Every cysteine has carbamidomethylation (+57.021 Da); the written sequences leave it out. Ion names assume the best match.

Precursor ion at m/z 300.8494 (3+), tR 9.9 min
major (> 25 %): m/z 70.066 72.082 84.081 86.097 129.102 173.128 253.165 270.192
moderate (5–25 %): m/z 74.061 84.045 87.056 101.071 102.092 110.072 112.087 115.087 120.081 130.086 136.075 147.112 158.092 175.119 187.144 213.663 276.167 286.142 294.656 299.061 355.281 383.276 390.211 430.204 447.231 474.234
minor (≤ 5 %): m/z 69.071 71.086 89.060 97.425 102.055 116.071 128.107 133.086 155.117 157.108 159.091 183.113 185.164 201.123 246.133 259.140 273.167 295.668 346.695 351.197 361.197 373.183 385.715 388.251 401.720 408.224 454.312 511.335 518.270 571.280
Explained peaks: y1 +R (175.119); y2 +T (276.167); y3 +N (390.211); y4 +G (447.231); y5 +A (518.270); b2 +LR (270.192); b3 +L (383.276); b4 +A (454.312); b5 +G (511.335); y1-H2O (157.108); y1-NH3 (158.092); y2-NH3 (259.140); y3-NH3 (373.183); y4-NH3 (430.204); y7-NH3++ (385.715); b2-NH3 (253.165); a3 (355.281); immonium T (74.061); immonium L/I (86.097); immonium N (87.056); immonium R-NH3 (112.087)
Call: LRLAGNTR
Posterior probability: 99%
PTMs: none
Chemical formula: C37H69N15O11
Precursor mass error: -4.1 ppm
Backbone bonds with an ion: 6 of 7
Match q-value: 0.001
Protein match: Vasorin (VASN, Q6EMK4)

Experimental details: Material from Homo sapiens was analysed. Proteolytic enzyme: trypsin. Note that the data were acquired on Q Exactive with HCD fragmentation.